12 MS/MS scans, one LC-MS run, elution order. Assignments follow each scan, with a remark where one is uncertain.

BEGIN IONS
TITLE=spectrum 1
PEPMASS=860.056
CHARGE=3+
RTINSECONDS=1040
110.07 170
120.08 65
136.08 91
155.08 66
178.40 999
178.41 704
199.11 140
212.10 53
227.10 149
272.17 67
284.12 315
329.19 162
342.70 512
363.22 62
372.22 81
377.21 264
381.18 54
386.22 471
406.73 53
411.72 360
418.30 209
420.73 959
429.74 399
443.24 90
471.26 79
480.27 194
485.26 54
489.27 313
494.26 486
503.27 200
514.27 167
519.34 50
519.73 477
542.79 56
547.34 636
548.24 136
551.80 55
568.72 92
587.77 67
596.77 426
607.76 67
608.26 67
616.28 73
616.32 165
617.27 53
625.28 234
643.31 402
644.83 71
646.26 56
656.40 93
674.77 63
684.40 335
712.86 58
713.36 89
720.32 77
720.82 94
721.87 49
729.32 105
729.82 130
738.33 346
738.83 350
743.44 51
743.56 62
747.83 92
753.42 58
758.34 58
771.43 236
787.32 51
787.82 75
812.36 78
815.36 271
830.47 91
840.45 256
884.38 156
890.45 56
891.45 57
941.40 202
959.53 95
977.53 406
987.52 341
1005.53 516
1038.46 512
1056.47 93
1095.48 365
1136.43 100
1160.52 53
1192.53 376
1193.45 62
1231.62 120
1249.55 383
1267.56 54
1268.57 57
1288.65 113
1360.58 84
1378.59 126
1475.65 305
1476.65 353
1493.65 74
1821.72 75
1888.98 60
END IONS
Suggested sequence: [TMTpro]-LEHSSFPEGPGPGS[Phospho]GDEANGPR
Conf.: very strong
Mods: a TMTpro tag on the N-terminus and phosphorylation on S14
Calculated mass: 2577.1458 Da
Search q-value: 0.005
Protein match: Spectrin beta chain, non-erythrocytic 2 (SPTBN2, O15020)
Taxon: Homo sapiens
Neutral mass: 2577.146 Da
Order taken from the database: P12-S14, P21-R22
Fragment ions: 110.07 = imm H, 120.08 = imm F, 155.08 = int. GP, 199.11 = int. PE-CO, 212.10 = int. GPG, 227.10 = int. PE, 272.17 = y2, 284.12 = int. PEG, 329.19 = y3, 342.70 = b3++, 377.21 = b4-H2O++, 381.18 = int. PEGP, 386.22 = b4++, 418.30 = b1, 420.73 = b5-H2O++, 429.74 = b5++, 443.24 = y4, 494.26 = b6-H2O++, 503.27 = b6++, 514.27 = y5, 519.34 = a2, 519.73 = y11-H3PO4++, 542.79 = b7-H2O++, 547.34 = b2, 548.24 = y12-H3PO4++, 551.80 = b7++, 568.72 = y11++, 596.77 = y13-H3PO4++, 616.32 = b8++, 625.28 = y14-H3PO4++, 643.31 = y6, 644.83 = b9++, 656.40 = a3, 684.40 = b3, 712.86 = b11-H2O++, 713.36 = b11-H2O++ isotope, 721.87 = b11++, 738.33 = y16-H3PO4++, 738.83 = y16-H3PO4++ isotope, 743.44 = a4, 753.42 = b4-H2O, 758.34 = y7, 771.43 = b4, 787.32 = y16++, 787.82 = y16++ isotope, 815.36 = y8, 840.45 = b5-H2O, 884.38 = y9-H3PO4, 941.40 = y10-H3PO4, 977.53 = a6, 987.52 = b6-H2O, 1005.53 = b6, 1038.46 = y11-H3PO4, 1095.48 = y12-H3PO4, 1136.43 = y11, 1192.53 = y13-H3PO4, 1193.45 = y12, 1231.62 = b8, 1249.55 = y14-H3PO4, 1288.65 = b9, 1378.59 = y15-H3PO4, 1475.65 = y16-H3PO4, 1476.65 = y16-H3PO4 isotope

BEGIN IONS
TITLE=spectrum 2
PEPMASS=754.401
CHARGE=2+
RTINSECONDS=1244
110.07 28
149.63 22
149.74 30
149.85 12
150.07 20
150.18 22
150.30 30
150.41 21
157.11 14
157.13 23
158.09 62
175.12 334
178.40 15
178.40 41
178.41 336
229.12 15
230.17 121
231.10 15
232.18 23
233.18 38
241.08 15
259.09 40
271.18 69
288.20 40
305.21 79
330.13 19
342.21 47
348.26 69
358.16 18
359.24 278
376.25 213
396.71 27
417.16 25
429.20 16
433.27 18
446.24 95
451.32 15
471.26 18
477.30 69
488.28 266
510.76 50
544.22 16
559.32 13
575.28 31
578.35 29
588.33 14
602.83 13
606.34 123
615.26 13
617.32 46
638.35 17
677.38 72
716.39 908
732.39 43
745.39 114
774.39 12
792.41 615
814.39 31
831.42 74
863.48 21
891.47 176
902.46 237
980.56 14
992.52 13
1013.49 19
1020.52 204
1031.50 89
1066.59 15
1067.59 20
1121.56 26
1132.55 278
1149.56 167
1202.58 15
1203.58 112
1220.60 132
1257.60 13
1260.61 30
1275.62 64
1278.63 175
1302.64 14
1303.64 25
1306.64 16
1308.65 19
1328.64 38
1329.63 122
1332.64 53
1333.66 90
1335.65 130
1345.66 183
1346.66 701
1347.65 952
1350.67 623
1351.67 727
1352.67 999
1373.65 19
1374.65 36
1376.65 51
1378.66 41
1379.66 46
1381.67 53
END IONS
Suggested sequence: [TMTpro]-ATEADVEEALR
Conf.: very strong
Mods: a TMTpro tag on the N-terminus
Calculated mass: 1506.7850 Da
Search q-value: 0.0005
Protein match: DNA replication licensing factor MCM5 (MCM5, P33992)
Taxon: Homo sapiens
Neutral mass: 1506.787 Da
Order taken from the database: none
Fragment ions: 157.11 = y1-H2O, 158.09 = y1-NH3, 175.12 = y1, 229.12 = int. VE, 231.10 = int. TE, 241.08 = int. EE-H2O, 259.09 = int. EE, 271.18 = y2-NH3, 288.20 = y2, 305.21 = intact tag, 330.13 = int. EEA, 342.21 = y3-NH3, 348.26 = a1, 358.16 = int. VEE, 359.24 = y3, 376.25 = b1, 417.16 = int. TEAD, 429.20 = int. VEEA, 471.26 = y4-NH3, 477.30 = b2, 488.28 = y4, 578.35 = a3, 588.33 = b3-H2O, 606.34 = b3, 617.32 = y5, 677.38 = b4, 716.39 = y6, 745.39 = precursor-H2O++, 774.39 = b5-H2O, 792.41 = b5, 814.39 = y7-NH3, 831.42 = y7, 863.48 = a6, 891.47 = b6, 902.46 = y8, 992.52 = a7, 1013.49 = y9-H2O, 1020.52 = b7, 1031.50 = y9, 1121.56 = a8, 1132.55 = y10, 1149.56 = b8, 1202.58 = b9-H2O, 1220.60 = b9

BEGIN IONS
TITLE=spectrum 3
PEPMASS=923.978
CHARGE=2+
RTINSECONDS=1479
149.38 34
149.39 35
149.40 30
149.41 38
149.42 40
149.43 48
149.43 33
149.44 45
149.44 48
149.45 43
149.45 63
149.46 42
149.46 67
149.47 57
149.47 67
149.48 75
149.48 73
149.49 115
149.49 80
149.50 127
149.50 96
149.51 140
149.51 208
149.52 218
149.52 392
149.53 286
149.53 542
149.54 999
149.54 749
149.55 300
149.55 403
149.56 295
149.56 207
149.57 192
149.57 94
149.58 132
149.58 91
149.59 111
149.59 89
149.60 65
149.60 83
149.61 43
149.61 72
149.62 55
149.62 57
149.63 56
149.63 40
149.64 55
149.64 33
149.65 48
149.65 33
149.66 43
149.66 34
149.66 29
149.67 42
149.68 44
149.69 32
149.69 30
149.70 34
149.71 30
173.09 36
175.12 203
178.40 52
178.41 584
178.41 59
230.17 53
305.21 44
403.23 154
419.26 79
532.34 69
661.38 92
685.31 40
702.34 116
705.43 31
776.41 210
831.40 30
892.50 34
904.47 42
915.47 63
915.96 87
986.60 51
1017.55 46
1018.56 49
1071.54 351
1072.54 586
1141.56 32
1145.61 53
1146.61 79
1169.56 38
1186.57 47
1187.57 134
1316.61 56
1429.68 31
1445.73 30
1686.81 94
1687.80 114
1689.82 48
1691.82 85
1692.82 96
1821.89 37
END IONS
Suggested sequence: [TMTpro]-NLEN[Deamidated]GALQPSDLDR
Conf.: strong
Mods: a TMTpro tag on the N-terminus and deamidation on N4
Calculated mass: 1845.9393 Da
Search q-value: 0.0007
Protein match: Serine/threonine-protein kinase 24 (STK24, Q9Y6E0)
Taxon: Homo sapiens
Neutral mass: 1845.941 Da
Order taken from the database: G5-A6, P9-D11, L12-D13
Fragment ions: 175.12 = y1, 305.21 = intact tag, 403.23 = y3, 419.26 = b1, 532.34 = b2, 661.38 = b3, 685.31 = y6-NH3, 702.34 = y6, 776.41 = b4, 904.47 = b6, 915.47 = precursor-NH3++, 915.96 = precursor-NH3++ isotope, 1017.55 = b7, 1018.56 = b7 isotope, 1071.54 = y10, 1145.61 = b8, 1186.57 = y11

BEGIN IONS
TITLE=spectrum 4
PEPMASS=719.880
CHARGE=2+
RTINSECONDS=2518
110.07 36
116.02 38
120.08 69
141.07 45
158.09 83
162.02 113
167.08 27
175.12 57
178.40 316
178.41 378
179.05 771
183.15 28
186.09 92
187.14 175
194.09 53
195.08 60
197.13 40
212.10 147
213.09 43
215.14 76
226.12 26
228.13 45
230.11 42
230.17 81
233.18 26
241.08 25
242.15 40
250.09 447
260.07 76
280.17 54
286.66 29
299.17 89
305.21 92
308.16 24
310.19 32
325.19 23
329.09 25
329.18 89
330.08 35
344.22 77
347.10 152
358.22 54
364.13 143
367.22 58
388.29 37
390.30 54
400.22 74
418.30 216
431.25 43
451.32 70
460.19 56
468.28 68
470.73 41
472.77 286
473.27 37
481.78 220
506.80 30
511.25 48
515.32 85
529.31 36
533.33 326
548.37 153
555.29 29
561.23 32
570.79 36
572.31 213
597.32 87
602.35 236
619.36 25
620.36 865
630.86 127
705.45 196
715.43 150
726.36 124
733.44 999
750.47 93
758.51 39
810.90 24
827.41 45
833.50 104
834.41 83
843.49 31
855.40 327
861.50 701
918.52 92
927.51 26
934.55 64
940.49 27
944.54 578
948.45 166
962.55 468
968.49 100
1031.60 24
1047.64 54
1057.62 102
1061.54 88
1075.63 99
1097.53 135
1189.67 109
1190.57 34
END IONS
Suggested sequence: [TMTpro]-LDSLQTLNAC[Carbamidomethyl]
Conf.: very strong
Mods: a TMTpro tag on the N-terminus and carbamidomethylation on C10
Calculated mass: 1437.7458 Da
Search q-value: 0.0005
Protein match: MMS19 nucleotide excision repair protein homolog (MMS19, Q96T76)
Taxon: Homo sapiens
Neutral mass: 1437.745 Da
Order taken from the database: none
Fragment ions: 158.09 = int. NA-CO, 179.05 = y1, 186.09 = int. NA, 187.14 = int. TL-CO, 197.13 = int. TL-H2O, 212.10 = int. QT-H2O, 215.14 = int. TL, 228.13 = int. LN, 230.11 = int. QT, 242.15 = int. LQ, 250.09 = y2, 299.17 = int. LNA, 305.21 = intact tag, 329.18 = int. SLQ, 347.10 = y3-NH3, 364.13 = y3, 390.30 = a1, 400.22 = int. TLNA, 418.30 = b1, 460.19 = y4-NH3, 515.32 = b2-H2O, 533.33 = b2, 561.23 = y5-NH3, 602.35 = b3-H2O, 620.36 = b3, 705.45 = a4, 715.43 = b4-H2O, 733.44 = b4, 833.50 = a5, 843.49 = b5-H2O, 861.50 = b5, 934.55 = a6, 944.54 = b6-H2O, 962.55 = b6, 1047.64 = a7, 1057.62 = b7-H2O, 1075.63 = b7, 1189.67 = b8

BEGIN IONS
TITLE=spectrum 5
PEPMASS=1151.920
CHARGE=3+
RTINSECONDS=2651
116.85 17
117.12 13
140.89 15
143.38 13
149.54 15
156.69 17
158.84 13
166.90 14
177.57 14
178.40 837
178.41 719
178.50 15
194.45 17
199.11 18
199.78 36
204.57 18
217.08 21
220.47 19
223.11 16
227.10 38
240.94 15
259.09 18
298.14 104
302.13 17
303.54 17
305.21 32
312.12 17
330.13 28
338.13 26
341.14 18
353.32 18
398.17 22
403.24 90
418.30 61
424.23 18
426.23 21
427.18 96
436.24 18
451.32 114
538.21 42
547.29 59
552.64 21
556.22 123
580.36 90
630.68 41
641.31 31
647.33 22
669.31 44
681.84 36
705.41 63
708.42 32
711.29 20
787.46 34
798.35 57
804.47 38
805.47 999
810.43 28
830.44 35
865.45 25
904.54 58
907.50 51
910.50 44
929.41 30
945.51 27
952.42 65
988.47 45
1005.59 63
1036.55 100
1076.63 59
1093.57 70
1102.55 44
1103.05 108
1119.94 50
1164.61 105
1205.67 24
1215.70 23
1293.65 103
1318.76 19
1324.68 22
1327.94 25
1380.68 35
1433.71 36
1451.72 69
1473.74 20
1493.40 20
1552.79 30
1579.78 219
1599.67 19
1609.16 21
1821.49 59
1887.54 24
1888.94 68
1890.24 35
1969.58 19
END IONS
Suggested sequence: [TMTpro]-IGTETTEGAESAQPEAEELEATVPQEK[TMTpro] via the M+1 peak
Conf.: very strong
Mods: a TMTpro tag on the N-terminus and a TMTpro tag on K27
Calculated mass: 3451.7339 Da
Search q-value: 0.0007
Protein match: Amphiphysin (AMPH, P49418)
Taxon: Homo sapiens
Neutral mass: 3452.738 Da (M+1 peak)
Order taken from the database: G2-E4, P14-E18
Fragment ions: 298.14 = int. PEA, 302.13 = int. EAT, 305.21 = intact tag, 312.12 = int. EAE-H2O, 330.13 = int. EAE, 403.24 = y4++, 418.30 = b1, 426.23 = int. TVPQ, 427.18 = int. PEAE, 451.32 = y1, 556.22 = int. PEAEE, 580.36 = y2, 669.31 = int. PEAEEL, 705.41 = b4, 708.42 = y3, 787.46 = y4-H2O, 805.47 = y4, 904.54 = y5, 907.50 = b6, 1005.59 = y6, 1036.55 = b7, 1076.63 = y7, 1093.57 = b8, 1164.61 = b9, 1205.67 = y8, 1293.65 = b10, 1318.76 = y9, 1380.68 = b11, 1433.71 = b12-H2O, 1451.72 = b12, 1579.78 = b13

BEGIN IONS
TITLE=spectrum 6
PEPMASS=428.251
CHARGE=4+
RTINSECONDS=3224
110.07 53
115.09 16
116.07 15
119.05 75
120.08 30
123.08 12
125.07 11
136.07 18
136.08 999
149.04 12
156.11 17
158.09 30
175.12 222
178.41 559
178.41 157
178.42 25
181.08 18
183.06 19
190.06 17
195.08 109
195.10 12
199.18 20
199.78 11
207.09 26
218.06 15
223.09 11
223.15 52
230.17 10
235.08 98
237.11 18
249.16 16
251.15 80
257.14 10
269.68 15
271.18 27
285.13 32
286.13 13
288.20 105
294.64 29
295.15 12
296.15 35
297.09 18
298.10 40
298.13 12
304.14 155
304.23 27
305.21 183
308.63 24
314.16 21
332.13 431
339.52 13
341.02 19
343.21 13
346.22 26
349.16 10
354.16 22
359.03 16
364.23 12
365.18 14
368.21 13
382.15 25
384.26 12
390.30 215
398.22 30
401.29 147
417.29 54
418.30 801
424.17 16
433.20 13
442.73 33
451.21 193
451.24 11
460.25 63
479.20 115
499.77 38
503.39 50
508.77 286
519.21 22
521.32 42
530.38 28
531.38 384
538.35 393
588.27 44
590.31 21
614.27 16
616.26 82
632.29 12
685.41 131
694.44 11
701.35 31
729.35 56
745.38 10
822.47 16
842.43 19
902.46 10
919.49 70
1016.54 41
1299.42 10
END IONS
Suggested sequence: [TMTpro]-LLYPD[Dehydrated]HFHLLR
Conf.: strong
Mods: a TMTpro tag on the N-terminus and dehydration on D5
Calculated mass: 1708.9738 Da
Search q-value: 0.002
Protein match: Serine/threonine-protein phosphatase 5 (PPP5C, P53041)
Taxon: Homo sapiens
Neutral mass: 1708.975 Da
Order taken from the database: none
Fragment ions: 110.07 = imm H, 120.08 = imm F, 136.08 = imm Y, 158.09 = y1-NH3, 175.12 = y1, 195.08 = int. PD[Dehydrated], 207.09 = int. D[Dehydrated]H-CO, 223.15 = int. HL-CO, 235.08 = int. D[Dehydrated]H, 251.15 = int. HL, 257.14 = int. HF-CO, 269.68 = y4++, 271.18 = y2-NH3, 285.13 = int. HF, 288.20 = y2, 305.21 = intact tag, 332.13 = int. PD[Dehydrated]H, 339.52 = y8+++, 343.21 = y5++, 364.23 = int. HLL, 382.15 = int. D[Dehydrated]HF, 384.26 = y3-NH3, 390.30 = a1, 398.22 = int. FHL, 401.29 = y3, 418.30 = b1, 451.24 = y7-H2O++, 460.25 = y7++, 479.20 = int. PD[Dehydrated]HF, 499.77 = y8-H2O++, 503.39 = a2, 508.77 = y8++, 519.21 = int. D[Dehydrated]HFH, 521.32 = y4-NH3, 531.38 = b2, 538.35 = y4, 590.31 = y9++, 616.26 = int. PD[Dehydrated]HFH, 685.41 = y5, 694.44 = b3, 729.35 = int. PD[Dehydrated]HFHL, 822.47 = y6, 902.46 = y7-NH3, 919.49 = y7, 1016.54 = y8

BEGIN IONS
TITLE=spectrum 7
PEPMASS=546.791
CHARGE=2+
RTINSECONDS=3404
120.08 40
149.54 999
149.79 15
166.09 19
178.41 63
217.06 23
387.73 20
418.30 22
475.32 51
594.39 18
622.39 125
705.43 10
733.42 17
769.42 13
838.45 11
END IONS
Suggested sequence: [TMTpro]-LGFM[Oxidation]SAF
Conf.: very strong
Mods: a TMTpro tag on the N-terminus and oxidation on M4
Calculated mass: 1091.5646 Da
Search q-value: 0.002
Protein match: Dihydrolipoyllysine-residue succinyltransferase component of 2-oxoglutarate dehydrogenase complex, mitochondrial (DLST, P36957)
Taxon: Homo sapiens
Neutral mass: 1091.567 Da
Order taken from the database: S5-A6
Fragment ions: 120.08 = imm F, 166.09 = y1, 418.30 = b1, 475.32 = b2, 594.39 = a3, 622.39 = b3, 705.43 = b4-CH4SO, 769.42 = b4, 838.45 = b5-H2O

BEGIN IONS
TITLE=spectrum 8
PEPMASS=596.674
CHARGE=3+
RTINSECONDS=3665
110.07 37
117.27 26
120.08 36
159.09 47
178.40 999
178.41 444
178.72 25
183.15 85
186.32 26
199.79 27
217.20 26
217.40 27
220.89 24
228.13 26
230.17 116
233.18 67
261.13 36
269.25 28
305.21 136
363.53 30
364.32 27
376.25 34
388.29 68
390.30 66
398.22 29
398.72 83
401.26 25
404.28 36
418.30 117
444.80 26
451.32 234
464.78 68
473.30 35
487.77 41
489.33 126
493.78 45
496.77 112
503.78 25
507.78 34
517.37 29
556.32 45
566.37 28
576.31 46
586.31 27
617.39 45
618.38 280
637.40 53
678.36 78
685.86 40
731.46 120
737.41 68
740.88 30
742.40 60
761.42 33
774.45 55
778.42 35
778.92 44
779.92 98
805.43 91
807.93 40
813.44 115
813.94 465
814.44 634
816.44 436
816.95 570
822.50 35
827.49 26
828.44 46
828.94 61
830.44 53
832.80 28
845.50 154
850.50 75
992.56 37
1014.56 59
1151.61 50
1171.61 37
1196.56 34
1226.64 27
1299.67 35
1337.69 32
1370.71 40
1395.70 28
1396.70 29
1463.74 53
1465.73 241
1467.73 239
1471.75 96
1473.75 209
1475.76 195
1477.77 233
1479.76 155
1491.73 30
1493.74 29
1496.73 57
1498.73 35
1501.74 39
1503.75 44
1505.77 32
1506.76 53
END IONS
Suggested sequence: [TMTpro]-LAQFVEHWK[TMTpro] with a sodium ion in place of a proton (+21.982 Da) (unlocalised)
Conf.: weak
Neutral mass: 1787.000 Da
Fragment ions: 110.07 = imm H, 120.08 = imm F, 159.09 = imm W, 305.21 = intact tag, 390.30 = a1, 418.30 = b1, 451.32 = y1, 489.33 = b2, 576.31 = b7++, 586.31 = y6++, 617.39 = b3, 637.40 = y2, 685.86 = y8++, 774.45 = y3, 1014.56 = b6, 1151.61 = b7, 1171.61 = y6, 1299.67 = y7, 1337.69 = b8, 1370.71 = y8

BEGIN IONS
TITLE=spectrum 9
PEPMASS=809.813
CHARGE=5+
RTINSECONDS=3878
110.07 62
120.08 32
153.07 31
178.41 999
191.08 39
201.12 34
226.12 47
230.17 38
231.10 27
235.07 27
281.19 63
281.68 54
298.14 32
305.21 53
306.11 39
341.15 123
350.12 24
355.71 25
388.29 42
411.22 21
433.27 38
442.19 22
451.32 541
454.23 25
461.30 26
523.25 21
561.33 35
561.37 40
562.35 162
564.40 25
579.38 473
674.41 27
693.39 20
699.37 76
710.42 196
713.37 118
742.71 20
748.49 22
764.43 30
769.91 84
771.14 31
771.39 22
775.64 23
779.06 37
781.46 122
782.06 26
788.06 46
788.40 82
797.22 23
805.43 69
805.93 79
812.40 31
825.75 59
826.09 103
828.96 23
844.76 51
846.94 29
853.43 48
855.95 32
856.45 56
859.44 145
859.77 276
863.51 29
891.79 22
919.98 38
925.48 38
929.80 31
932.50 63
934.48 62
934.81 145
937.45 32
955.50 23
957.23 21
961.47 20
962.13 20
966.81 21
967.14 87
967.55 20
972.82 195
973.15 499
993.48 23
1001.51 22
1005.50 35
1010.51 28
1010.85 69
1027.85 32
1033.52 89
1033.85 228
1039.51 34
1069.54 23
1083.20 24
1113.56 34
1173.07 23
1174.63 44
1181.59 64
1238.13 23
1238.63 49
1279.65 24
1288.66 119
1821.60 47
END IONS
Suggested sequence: [TMTpro]-QQIEELENHLATQANNSHITPQDLSM[Oxidation]AMQK[TMTpro] via the M+1 peak
Conf.: moderate
Runners-up: [TMTpro]-QQIEELENHLATQANNSHITPQ[Deamidated]DLSM[Oxidation]AMQK[TMTpro], very weak
A deamidated peptide is hard to tell from a heavier isotope of the unmodified one.
Protein match: Nucleoporin p58/p45 (NUP58, Q9BVL2)
Taxon: Homo sapiens
Neutral mass: 4044.029 Da (M+1 peak)
Fragment ions for the first candidate: 110.07 = imm H, 201.12 = int. LS, 226.12 = int. PQ, 235.07 = int. SM[Oxidation], 281.68 = y2-NH3++, 305.21 = intact tag, 306.11 = int. SM[Oxidation]A, 341.15 = int. PQD, 350.12 = int. M[Oxidation]AM, 355.71 = y3++, 433.27 = b1, 442.19 = int. TPQD, 451.32 = y1, 454.23 = int. PQDL, 561.33 = b2, 561.37 = y2-H2O, 562.35 = y2-NH3, 579.38 = y2, 674.41 = b3, 693.39 = y3-NH3, 710.42 = y3, 713.37 = b9++, 764.43 = y4-NH3, 769.91 = b10++, 781.46 = y4, 788.06 = b18+++, 788.40 = b18+++ isotope, 805.43 = b11++, 805.93 = b11++ isotope, 812.40 = y19+++, 825.75 = b19+++, 826.09 = b19+++ isotope, 846.94 = b12-H2O++, 855.95 = b12++, 856.45 = b12++ isotope, 859.44 = b20+++, 859.77 = b20+++ isotope, 891.79 = b21+++, 919.98 = b13++, 932.50 = b5, 934.48 = b22+++, 934.81 = b22+++ isotope, 955.50 = b14++, 972.82 = b23+++, 973.15 = b23+++ isotope, 1010.51 = b24+++, 1010.85 = b24+++ isotope, 1039.51 = b25+++, 1069.54 = b16++, 1173.07 = b18-NH3++, 1174.63 = b7, 1181.59 = b18++, 1238.13 = b19++, 1238.63 = b19++ isotope, 1279.65 = b20-H2O++, 1288.66 = b8

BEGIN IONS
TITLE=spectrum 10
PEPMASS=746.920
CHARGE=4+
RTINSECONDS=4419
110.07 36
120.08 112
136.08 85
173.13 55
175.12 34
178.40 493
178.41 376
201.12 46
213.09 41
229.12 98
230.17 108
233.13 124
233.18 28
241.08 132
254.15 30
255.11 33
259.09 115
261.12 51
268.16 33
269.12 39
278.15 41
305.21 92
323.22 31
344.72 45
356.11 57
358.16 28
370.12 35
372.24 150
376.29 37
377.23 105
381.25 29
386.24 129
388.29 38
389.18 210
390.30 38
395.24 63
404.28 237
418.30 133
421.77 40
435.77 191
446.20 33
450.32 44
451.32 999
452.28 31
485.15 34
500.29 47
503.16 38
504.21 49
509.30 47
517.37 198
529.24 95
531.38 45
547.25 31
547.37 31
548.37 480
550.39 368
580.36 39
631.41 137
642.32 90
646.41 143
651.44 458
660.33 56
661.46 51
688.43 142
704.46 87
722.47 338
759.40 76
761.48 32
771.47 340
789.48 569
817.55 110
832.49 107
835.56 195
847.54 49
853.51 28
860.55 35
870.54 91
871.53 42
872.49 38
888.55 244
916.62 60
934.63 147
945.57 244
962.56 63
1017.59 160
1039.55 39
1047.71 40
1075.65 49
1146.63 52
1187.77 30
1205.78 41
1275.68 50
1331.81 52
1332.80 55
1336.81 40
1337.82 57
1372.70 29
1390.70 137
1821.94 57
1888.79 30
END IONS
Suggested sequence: [TMTpro]-VLNGTVEEEDPYQGTIVLATVK[TMTpro] via the M+1 peak
Conf.: very strong
Mods: a TMTpro tag on the N-terminus and a TMTpro tag on K22
Calculated mass: 2982.6411 Da
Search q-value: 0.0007
Protein match: Methionine synthase (MTR, Q99707)
Taxon: Homo sapiens
Neutral mass: 2983.651 Da (M+1 peak)
Order taken from the database: P11-Q13, G14-T15
Fragment ions: 136.08 = imm Y, 173.13 = int. TV-CO, 201.12 = int. TV, 213.09 = int. DP, 229.12 = int. VE, 233.13 = int. PY-CO, 241.08 = int. EE-H2O, 259.09 = int. EE, 261.12 = int. PY, 305.21 = intact tag, 358.16 = int. VEE, 376.29 = a1, 389.18 = int. PYQ, 404.28 = b1, 446.20 = int. PYQG, 451.32 = y1, 503.16 = int. EEED, 504.21 = int. DPYQ, 517.37 = b2, 547.25 = int. PYQGT, 550.39 = y2, 631.41 = b3, 651.44 = y3, 660.33 = int. PYQGTI, 688.43 = b4, 704.46 = y4-H2O, 722.47 = y4, 761.48 = a5, 771.47 = b5-H2O, 789.48 = b5, 817.55 = y5-H2O, 835.56 = y5, 860.55 = a6, 870.54 = b6-H2O, 871.53 = b6-NH3, 888.55 = b6, 916.62 = y6-H2O, 934.63 = y6, 1017.59 = b7, 1039.55 = y16-H2O++, 1047.71 = y7, 1146.63 = b8, 1187.77 = y9-H2O, 1205.78 = y9, 1275.68 = b9, 1372.70 = b10-H2O, 1390.70 = b10

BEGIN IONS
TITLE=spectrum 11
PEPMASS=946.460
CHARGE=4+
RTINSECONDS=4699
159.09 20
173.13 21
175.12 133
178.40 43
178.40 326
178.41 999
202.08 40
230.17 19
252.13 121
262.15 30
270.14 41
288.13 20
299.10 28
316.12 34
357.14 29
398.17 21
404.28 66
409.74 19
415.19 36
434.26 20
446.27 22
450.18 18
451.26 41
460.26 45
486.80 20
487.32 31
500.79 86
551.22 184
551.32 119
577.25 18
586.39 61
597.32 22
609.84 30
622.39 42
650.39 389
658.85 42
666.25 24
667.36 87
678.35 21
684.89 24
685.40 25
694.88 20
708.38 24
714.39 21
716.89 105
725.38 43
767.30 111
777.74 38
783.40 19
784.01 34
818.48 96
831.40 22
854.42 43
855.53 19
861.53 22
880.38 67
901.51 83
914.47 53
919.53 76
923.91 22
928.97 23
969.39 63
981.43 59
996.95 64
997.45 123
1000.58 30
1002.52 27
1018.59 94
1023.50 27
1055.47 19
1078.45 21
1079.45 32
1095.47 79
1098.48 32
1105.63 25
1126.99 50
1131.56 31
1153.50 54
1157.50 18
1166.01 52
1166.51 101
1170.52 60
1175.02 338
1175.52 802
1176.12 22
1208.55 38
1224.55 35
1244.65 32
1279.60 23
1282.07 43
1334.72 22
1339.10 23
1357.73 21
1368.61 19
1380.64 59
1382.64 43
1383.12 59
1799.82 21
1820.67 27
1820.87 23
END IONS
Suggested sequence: [TMTpro]-EYQENSDIVSDSPVWQ[Deamidated]DQILENEEAIALSR
Conf.: weak
Runners-up: [TMTpro]-EYQENSDIVSDSPVWQDQ[Deamidated]ILENEEAIALSR, very weak; [TMTpro]-EYQEN[Deamidated]SDIVSDSPVWQDQILENEEAIALSR, very weak
Protein match: Rab proteins geranylgeranyltransferase component A 1 (CHM, P24386)
Taxon: Homo sapiens
Neutral mass: 3781.811 Da
Fragment ions for the first candidate: 159.09 = imm W, 175.12 = y1, 262.15 = y2, 434.26 = b1, 446.27 = y4, 597.32 = b2, 725.38 = b3, 854.42 = b4, 1002.52 = y9, 1131.56 = y10, 1153.50 = b7-NH3, 1170.52 = b7, 1244.65 = y11, 1357.73 = y12

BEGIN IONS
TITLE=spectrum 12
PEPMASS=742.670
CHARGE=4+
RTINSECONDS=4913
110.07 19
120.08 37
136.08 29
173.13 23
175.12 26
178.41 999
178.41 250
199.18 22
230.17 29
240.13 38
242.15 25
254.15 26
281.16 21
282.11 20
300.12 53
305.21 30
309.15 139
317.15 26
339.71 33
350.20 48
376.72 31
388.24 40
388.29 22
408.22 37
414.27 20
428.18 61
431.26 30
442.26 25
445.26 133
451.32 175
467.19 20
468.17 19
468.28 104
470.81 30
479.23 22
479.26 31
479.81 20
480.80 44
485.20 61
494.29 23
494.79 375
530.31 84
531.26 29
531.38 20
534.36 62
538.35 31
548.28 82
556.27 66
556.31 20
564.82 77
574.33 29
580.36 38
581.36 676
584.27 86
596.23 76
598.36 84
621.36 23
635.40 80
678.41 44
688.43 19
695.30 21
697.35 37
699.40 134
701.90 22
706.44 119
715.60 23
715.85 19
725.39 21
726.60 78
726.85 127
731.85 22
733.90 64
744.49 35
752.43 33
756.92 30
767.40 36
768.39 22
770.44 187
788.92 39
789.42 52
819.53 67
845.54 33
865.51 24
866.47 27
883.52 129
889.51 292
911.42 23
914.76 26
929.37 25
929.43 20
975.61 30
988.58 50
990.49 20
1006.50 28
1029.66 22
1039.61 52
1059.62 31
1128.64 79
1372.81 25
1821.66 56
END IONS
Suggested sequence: [TMTpro]-YLPPNVASLIQPSDQGVIATM[Oxidation]K[TMTpro] via the M+1 peak
Conf.: very strong
Mods: a TMTpro tag on the N-terminus, oxidation on M21 and a TMTpro tag on K22
Calculated mass: 2965.6444 Da
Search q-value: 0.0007
Protein match: Jerky protein homolog-like (JRKL, Q9Y4A0)
Taxon: Homo sapiens
Neutral mass: 2966.651 Da (M+1 peak)
Order taken from the database: P4-N5, S8-I10, P12-Q15, G16-V17
Fragment ions: 136.08 = imm Y, 282.11 = int. PSD-H2O, 300.12 = int. PSD, 305.21 = intact tag, 309.15 = int. PPN, 350.20 = y3++, 376.72 = y4-H2O++, 408.22 = int. PPNV, 428.18 = int. QPSD, 442.26 = y5++, 451.32 = y1, 468.28 = b1, 479.26 = int. PPNVA, 485.20 = int. PSDQG, 534.36 = y2-CH4SO, 581.36 = b2, 584.27 = int. PSDQGV, 598.36 = y2, 635.40 = y3-CH4SO, 678.41 = b3, 699.40 = y3, 701.90 = y11-CH4SO++, 706.44 = y4-CH4SO, 725.39 = y11-NH3++, 733.90 = y11++, 752.43 = y4-H2O, 770.44 = y4, 788.92 = y12-H2O++, 789.42 = y12-NH3++, 819.53 = y5-CH4SO, 865.51 = y5-H2O, 883.52 = y5, 889.51 = b5, 975.61 = y7-CH4SO, 988.58 = b6, 1039.61 = y7, 1059.62 = b7, 1128.64 = b8-H2O, 1372.81 = b10

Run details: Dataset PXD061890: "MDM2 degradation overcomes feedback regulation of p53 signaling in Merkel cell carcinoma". Derived from Homo sapiens. Protease used: trypsin. Precursors were fragmented using HCD; instrument: Orbitrap Fusion Lumos.